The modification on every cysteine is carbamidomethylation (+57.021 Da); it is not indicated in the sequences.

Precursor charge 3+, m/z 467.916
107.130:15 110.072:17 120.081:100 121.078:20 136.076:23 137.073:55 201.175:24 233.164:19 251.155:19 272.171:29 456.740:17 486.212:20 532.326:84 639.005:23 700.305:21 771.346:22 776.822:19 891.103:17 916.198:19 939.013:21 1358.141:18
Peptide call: HYGGAVDAVFLPR - 0.90
Modifications: none
Molecular formula: C65H96N18O17
Theoretical neutral mass: 1400.7201 Da
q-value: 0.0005
Observed mass: 1400.726 Da
Peak annotations: 110.072 is H immonium, 120.081 is F immonium, 136.076 is Y immonium, 272.171 is y2, 486.212 is b5, 532.326 is y4, 700.305 is b7, 771.346 is b8

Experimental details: Biological source: Physcomitrium patens. Recorded for this sample: material: protonema; treatment: high light; time: 1 h; mixed genotypes: wild type background (plastid roGFP2 sensor line) and gr1 knockout. The peptides come from proteins digested with trypsin. Acquisition details: instrument Q Exactive, fragmentation HCD.